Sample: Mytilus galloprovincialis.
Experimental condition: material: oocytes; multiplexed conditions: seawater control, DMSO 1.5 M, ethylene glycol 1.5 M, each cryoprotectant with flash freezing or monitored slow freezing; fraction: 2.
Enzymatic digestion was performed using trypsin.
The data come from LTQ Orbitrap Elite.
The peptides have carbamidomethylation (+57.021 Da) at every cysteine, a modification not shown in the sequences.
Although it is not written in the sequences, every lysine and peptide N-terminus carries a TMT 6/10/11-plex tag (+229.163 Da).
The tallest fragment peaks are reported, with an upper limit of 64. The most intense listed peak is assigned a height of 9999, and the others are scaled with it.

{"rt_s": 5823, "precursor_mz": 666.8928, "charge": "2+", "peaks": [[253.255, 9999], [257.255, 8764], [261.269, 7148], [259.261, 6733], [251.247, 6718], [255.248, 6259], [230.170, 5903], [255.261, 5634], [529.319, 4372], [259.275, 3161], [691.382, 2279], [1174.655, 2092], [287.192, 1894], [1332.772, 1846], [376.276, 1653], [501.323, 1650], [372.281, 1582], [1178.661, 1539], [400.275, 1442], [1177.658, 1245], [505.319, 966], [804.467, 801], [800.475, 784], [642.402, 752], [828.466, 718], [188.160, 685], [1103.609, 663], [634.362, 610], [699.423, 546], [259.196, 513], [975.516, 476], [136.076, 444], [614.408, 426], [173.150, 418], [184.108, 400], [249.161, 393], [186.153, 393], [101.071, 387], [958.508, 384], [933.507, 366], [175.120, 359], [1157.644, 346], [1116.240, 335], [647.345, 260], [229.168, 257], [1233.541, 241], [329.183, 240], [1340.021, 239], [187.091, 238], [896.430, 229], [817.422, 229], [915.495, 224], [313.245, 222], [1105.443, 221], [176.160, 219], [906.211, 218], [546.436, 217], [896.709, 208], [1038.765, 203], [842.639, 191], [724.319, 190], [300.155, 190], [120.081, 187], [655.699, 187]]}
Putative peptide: GLEIGEEK - very high
Molecular formula: C53[13C]8H103N11[15N]2O19; Mass error: +0.6 ppm; Intensity explained: 30%; Observed mass: 1331.771 Da; Residues whose order the peaks leave open: none
Identified fragments: whole tag = 230.17, b3 = 529.32, y4 = 691.38, b1 = 287.19, precursor = 1332.77, y1 = 376.28, a3 = 501.32, a2 = 372.28, b2 = 400.28, y2 = 505.32, y5 = 804.47, a6 = 800.48, b4 = 642.40, b6 = 828.47, y3 = 634.36, b5 = 699.42, a1 = 259.20, a4 = 614.41, y6 = 933.51, y6-H2O = 915.50, int. EIG = 300.16